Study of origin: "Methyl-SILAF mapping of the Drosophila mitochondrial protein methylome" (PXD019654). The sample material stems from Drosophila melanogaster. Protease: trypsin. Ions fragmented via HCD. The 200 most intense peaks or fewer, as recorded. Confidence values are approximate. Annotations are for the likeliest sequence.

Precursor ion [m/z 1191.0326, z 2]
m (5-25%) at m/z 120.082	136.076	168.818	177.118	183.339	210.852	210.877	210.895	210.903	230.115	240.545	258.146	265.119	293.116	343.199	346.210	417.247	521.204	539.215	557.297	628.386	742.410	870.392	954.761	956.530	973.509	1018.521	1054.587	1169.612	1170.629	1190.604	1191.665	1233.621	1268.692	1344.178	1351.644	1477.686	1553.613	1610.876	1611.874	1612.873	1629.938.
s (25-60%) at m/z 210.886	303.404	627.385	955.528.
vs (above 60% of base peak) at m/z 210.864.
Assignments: 346.210 -> y3 +AQK | 417.247 -> y4 +A | 627.385 -> y6 +PL | 742.410 -> y7 +D | 1018.521 -> y9 +FE | 1233.621 -> y11 +SQ | 1477.686 -> y13 +DE | 293.116 -> b2 +EY | 258.146 -> y2-NH3 | 539.215 -> b4-H2O | 265.119 -> a2 | 120.082 -> F immonium | 136.076 -> Y immonium | 628.386 -> y6 M+1
Proposed sequence: EYYTFEADESQFEDPLAAQK
Assignment confidence: 90%
PTMs: none; Share of listed intensity explained: 26%; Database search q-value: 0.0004; From protein: RT02919p (TwdlO, Q9VBD8); Species: Drosophila melanogaster; Neutral mass: 2380.051 Da; Order not fixed by the main ion series: E1-Y2, Y3-A7, D8-E9, S10-Q11, F12-E13, P15-L16, A18-K20